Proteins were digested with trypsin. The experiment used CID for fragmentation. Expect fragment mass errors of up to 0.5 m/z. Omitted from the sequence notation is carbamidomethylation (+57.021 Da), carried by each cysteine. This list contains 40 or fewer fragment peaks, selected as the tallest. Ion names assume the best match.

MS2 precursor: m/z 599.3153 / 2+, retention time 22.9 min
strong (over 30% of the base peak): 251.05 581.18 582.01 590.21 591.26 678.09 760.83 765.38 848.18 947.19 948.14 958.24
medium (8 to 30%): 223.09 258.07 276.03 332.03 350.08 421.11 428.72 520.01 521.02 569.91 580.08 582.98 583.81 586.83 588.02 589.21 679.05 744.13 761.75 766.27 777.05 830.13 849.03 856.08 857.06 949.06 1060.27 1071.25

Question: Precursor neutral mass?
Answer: With 1.00728 as the proton mass, (m/z − 1.00728) × 2 = 1196.616 Da.

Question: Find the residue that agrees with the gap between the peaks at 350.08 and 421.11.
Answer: The interval measures 71.03 and matches alanine (A), residue mass 71.04.

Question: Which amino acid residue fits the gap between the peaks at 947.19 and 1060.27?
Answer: That is a gap of 113.08, so it matches leucine or isoleucine (L/I) (residue mass 113.08).

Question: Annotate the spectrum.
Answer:
a2: 223.09
b2: 251.05
b3-H2O: 332.03
b3: 350.08
b4: 421.11
b5: 520.01
b6-H2O: 589.21
prec-H2O++: 590.21
y6: 678.09
y6 isotope: 679.05
y7: 777.05
y8-H2O: 830.13
y8: 848.18
y8 isotope: 849.03
y9: 947.19
y9 isotope: 948.14
y10: 1060.27

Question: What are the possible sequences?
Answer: HLVAVSTEEGR (prob. 99%)

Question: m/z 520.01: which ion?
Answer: m/z 520.01 is identified as b5, representing the first 5 residues (HLVAV), charge 1+.

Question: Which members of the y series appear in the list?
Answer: y6, y7, y8, y9 and y10.

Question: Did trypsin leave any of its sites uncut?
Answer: It has none.